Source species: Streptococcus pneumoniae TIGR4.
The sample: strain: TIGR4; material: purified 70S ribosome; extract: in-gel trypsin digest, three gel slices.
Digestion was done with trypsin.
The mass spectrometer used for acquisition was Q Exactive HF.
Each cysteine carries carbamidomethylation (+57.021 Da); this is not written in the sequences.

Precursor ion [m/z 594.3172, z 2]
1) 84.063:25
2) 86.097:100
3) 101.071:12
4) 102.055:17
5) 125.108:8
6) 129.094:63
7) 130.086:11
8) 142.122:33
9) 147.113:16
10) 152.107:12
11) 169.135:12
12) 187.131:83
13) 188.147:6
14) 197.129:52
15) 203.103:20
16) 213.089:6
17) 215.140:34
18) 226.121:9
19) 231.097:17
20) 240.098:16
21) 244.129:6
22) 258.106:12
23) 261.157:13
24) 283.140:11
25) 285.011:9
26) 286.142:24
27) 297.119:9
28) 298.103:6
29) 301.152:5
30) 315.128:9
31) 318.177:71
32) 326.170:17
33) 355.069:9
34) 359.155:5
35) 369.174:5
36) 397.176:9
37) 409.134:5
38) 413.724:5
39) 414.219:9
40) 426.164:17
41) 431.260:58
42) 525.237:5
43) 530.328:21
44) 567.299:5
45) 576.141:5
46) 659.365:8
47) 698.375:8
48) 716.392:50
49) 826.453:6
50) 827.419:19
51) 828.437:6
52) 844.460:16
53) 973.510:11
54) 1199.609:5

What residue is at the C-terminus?
That is lysine (K).

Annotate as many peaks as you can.
m/z 147.11: y1 +K
m/z 261.16: y2 +N
m/z 318.18: y3 +G
m/z 431.26: y4 +I
m/z 530.33: y5 +V
m/z 659.37: y6 +E
m/z 716.39: y7 +G
m/z 844.46: y8 +Q
m/z 973.51: y9 +E
m/z 215.14: b2 +LT
m/z 130.09: y1-NH3
m/z 244.13: y2-NH3
m/z 301.15: y3-NH3
m/z 698.38: y7-H2O
m/z 826.45: y8-H2O
m/z 827.42: y8-NH3
m/z 413.72: y8-H2O^2+
m/z 414.22: y8-NH3^2+
m/z 197.13: b2-H2O
m/z 326.17: b3-H2O
m/z 203.10: internal TE-CO
m/z 213.09: internal TE-H2O
m/z 231.10: internal TE
m/z 240.10: internal EQ-H2O
m/z 258.11: internal EQ
m/z 286.14: internal GEV
m/z 297.12: internal EQG-H2O
m/z 315.13: internal EQG
m/z 359.16: internal TEQ
m/z 86.10: L/I immonium
m/z 101.07: Q immonium
m/z 102.06: E immonium

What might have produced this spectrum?
1. LTEQGEVIGNK: 99%

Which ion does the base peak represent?
m/z 86.097 is labelled L/I immonium, which refers to the immonium ion of leucine or isoleucine.

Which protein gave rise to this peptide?
Phosphoenolpyruvate carboxylase (ppc, Q97QX6), residues 625 to 635.

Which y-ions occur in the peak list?
y1, y2, y3, y4, y5, y6, y7, y8 and y9.